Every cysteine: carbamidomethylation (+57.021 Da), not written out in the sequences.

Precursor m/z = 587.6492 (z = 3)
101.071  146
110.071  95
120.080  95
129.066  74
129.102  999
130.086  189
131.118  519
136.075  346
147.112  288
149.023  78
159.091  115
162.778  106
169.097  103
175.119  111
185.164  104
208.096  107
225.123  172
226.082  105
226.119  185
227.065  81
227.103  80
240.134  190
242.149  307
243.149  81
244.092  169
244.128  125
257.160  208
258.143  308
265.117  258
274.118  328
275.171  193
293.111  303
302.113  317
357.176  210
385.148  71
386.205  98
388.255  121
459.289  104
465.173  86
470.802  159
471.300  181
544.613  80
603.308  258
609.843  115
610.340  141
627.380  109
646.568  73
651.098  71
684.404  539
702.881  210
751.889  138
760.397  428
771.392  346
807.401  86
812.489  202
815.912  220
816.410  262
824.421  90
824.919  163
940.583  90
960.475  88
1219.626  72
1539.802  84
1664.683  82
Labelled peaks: y1 at 147.112, y2 at 275.171, y3 at 388.255, y4 at 459.289, y6 at 627.380, y7 at 684.404, y8 at 812.489, y9 at 940.583, y9²⁺ at 470.802, y11²⁺ at 609.843, y12²⁺ at 702.881, y13²⁺ at 760.397, y14²⁺ at 824.421, b2 at 242.149, b3 at 357.176, y1-H2O at 129.102, y1-NH3 at 130.086, y2-H2O at 257.160, y2-NH3 at 258.143, y13-NH3²⁺ at 751.889, y14-NH3²⁺ at 815.912, b2-NH3 at 225.123, internal-GPA at 226.119, internal-PAA at 240.134, internal-DWY at 465.173, imm Q at 101.071, imm Y at 136.075, imm W at 159.091, y9²⁺ M+1 at 471.300, y11²⁺ M+1 at 610.340, y14-NH3²⁺ M+1 at 816.410, y14²⁺ M+1 at 824.919
Possible sequences:
* IQDWYDKKGPAAIQK - very high
Modifications: none
Precursor error: +0.0 ppm
Bonds covered: 12 of 14
From protein: Keratin, type I cytoskeletal 9 (KRT9, P35527)
Species: Homo sapiens
Precursor neutral mass: 1759.926 Da
Order taken from the database: Y5-D6, P10-A11

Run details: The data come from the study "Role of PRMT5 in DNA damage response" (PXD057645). Source species: Homo sapiens. Digestion: trypsin. Recorded with HCD fragmentation (instrument: Orbitrap Exploris 240).